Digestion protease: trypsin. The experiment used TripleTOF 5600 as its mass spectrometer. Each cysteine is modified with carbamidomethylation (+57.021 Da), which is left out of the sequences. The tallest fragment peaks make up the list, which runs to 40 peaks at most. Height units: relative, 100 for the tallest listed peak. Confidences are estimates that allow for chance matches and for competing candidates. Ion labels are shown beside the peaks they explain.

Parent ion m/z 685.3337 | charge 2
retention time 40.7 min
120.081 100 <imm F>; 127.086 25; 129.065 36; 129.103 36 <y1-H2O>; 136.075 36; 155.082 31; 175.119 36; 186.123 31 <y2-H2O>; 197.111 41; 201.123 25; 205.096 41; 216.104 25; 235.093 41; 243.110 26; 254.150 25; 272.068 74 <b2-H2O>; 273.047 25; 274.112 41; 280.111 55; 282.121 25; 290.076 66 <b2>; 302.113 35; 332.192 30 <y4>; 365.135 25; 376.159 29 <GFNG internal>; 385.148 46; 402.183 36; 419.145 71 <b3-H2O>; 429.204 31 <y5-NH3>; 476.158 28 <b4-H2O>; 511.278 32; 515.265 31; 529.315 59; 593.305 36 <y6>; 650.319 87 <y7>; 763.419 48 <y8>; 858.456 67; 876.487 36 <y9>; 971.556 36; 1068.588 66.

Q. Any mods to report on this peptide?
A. Nope.

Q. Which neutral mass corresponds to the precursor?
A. (m/z − 1.00728) × 2 = 1368.653 Da.

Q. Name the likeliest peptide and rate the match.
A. ECFGLLGFNGAGK
Posterior probability: 99%

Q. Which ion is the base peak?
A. The ion imm F gives the peak at m/z 120.081; it corresponds to the immonium ion of phenylalanine.